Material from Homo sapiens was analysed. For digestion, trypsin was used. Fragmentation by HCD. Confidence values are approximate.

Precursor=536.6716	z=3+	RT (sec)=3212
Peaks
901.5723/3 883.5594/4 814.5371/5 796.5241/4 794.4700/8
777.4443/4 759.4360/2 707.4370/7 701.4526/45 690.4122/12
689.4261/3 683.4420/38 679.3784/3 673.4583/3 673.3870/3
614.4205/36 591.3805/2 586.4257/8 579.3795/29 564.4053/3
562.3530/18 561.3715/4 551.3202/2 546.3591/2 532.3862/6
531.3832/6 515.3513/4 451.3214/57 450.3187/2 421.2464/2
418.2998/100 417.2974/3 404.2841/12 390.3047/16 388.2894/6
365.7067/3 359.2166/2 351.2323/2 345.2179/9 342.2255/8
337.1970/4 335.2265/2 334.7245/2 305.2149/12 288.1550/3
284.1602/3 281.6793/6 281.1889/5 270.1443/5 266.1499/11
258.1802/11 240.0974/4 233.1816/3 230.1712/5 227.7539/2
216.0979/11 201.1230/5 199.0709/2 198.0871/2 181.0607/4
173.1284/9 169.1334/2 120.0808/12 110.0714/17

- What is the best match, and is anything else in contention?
    (tmtpro)-LPVSLSQQK(tmtpro) [99%]

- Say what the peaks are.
  173.1284: int(SL-28); 198.0871: int(SQ-18); 201.1230: int(SL); 216.0979: int(SQ); 266.1499: int(PVS-18); 270.1443: int(SLS-18); 281.6793: y2-17^2; 284.1602: int(PVS); 288.1550: int(SLS); 305.2149: whole tag; 390.3047: a1; 418.2998: b1; 451.3214: y1; 515.3513: b2; 561.3715: y2-18; 562.3530: y2-17; 579.3795: y2; 586.4257: a3; 614.4205: b3; 673.4583: a4; 683.4420: b4-18; 689.4261: y3-18; 690.4122: y3-17; 701.4526: b4; 707.4370: y3; 777.4443: y4-17; 794.4700: y4; 796.5241: b5-18; 814.5371: b5; 883.5594: b6-18; 901.5723: b6

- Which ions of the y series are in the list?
  y1, y2, y3 and y4.